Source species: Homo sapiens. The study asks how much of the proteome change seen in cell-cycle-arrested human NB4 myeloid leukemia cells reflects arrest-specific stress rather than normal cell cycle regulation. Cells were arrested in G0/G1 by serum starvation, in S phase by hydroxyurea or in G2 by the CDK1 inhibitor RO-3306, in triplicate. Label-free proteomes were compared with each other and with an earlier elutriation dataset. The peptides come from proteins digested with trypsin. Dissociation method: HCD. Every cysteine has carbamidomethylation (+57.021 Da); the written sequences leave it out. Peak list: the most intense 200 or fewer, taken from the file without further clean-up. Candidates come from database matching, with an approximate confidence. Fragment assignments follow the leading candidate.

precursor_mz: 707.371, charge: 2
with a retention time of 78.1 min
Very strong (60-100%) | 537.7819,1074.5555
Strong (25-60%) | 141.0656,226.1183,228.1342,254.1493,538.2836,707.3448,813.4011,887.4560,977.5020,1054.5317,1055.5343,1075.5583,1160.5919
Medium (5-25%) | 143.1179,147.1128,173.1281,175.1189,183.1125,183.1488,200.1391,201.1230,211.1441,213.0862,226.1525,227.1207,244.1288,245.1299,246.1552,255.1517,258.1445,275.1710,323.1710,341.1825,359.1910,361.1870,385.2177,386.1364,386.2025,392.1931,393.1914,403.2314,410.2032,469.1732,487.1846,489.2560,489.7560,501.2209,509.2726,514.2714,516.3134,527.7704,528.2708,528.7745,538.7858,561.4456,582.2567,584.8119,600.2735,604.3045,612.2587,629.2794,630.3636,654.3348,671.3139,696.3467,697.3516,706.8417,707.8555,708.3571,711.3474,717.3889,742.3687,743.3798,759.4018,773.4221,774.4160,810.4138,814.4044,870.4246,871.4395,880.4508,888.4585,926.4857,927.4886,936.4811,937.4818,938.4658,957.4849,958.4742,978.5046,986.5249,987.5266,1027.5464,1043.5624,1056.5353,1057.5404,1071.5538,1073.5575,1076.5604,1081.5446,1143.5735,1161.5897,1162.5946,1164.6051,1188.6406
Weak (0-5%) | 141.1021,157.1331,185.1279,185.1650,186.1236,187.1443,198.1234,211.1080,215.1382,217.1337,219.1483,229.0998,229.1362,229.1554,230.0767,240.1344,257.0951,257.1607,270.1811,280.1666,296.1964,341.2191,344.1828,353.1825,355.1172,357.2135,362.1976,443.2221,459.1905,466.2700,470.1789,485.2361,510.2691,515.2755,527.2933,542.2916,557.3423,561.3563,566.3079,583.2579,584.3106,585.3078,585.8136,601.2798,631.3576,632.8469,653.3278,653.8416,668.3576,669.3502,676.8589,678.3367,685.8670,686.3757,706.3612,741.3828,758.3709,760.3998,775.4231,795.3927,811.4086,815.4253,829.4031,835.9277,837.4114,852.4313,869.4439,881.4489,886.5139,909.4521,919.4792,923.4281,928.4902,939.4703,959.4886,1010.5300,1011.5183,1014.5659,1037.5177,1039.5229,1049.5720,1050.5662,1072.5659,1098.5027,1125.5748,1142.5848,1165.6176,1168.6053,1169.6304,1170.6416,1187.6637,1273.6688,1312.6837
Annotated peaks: 147.1128 is y1 | 275.1710 is y2 | 403.2314 is y3 | 516.3134 is y4 | 630.3636 is y5 | 759.4018 is y6 | 887.4560 is y7 | 986.5249 is y8 | 1073.5575 is y9 | 1160.5919 is y10 | 1273.6688 is y11 | 141.0656 is b1 | 254.1493 is b2 | 341.1825 is b3 | 1011.5183 is b9 | 257.1607 is y2-H2O | 258.1445 is y2-NH3 | 385.2177 is y3-H2O | 386.2025 is y3-NH3 | 741.3828 is y6-H2O | 742.3687 is y6-NH3 | 869.4439 is y7-H2O | 870.4246 is y7-NH3 | 528.2708 is y9-H2O^2 | 1142.5848 is y10-H2O | 1143.5735 is y10-NH3 | 323.1710 is b3-H2O | 410.2032 is b4-H2O | 509.2726 is b5-H2O | 226.1525 is a2 | 485.2361 is int QENI | 255.1517 is b2+i | 528.7745 is y9-H2O^2+i | 760.3998 is y6+i | 888.4585 is y7+i | 987.5266 is y8+i | 1161.5897 is y10+i | 1162.5946 is y10+2i
Proposed sequence: [+43.0058]-PLSSVQENIQQK
Assignment confidence: 0.99
Competing matches: none
Protein match: Kinesin-like protein KIF11 (KIF11, P52732)
Residues: 746-757
Taxon: Homo sapiens
Measured neutral mass: 1412.727 Da
Stretches of unproven order: none